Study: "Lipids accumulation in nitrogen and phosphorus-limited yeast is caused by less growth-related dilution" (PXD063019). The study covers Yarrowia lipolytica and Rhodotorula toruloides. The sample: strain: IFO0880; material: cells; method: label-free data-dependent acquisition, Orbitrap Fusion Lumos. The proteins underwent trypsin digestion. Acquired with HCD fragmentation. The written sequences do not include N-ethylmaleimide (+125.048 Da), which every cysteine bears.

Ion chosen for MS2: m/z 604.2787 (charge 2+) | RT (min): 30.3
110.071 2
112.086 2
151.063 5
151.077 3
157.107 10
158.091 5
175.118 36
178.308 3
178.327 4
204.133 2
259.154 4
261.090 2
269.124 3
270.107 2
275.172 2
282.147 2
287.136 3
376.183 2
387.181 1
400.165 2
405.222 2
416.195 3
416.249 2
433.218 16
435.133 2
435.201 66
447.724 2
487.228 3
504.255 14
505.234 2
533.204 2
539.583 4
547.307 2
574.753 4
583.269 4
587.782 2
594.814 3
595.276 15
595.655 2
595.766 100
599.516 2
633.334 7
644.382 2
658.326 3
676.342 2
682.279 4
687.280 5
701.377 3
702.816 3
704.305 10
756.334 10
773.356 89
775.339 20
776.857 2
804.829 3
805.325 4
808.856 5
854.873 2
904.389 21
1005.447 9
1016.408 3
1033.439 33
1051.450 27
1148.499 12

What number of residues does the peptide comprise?
Residue count: 10.

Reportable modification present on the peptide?
Nope.

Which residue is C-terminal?
Arginine (R)

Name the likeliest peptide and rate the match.
RFEAPGDMER
Probability correct: 99%

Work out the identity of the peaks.
595.77	p-17(2+)
773.36	b7
435.20	y3
175.12	y1
1033.44	b9
1051.45	y9
904.39	b8
775.34	y7
433.22	b3
595.28	p-18(2+)
504.26	b4
704.31	y6
756.33	b7-17
157.11	y1-18
1005.45	a9
687.28	y6-17
158.09	y1-17
287.14	y2-17
1016.41	b9-17
487.23	b4-17
416.20	b3-17
658.33	b6
270.11	int. PGD
405.22	a3
112.09	R-17 immonium
533.20	y4-17
261.09	int. ME
387.18	b7(2+)

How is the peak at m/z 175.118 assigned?
You are looking at y1 at m/z 175.118, which corresponds to the last residue (R), charge 1+.

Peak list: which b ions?
b3, b4, b6, b7, b8 and b9.

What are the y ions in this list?
y1, y3, y6, y7 and y9.

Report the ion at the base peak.
m/z 595.766 is p-17(2+): the whole peptide after loss of ammonia.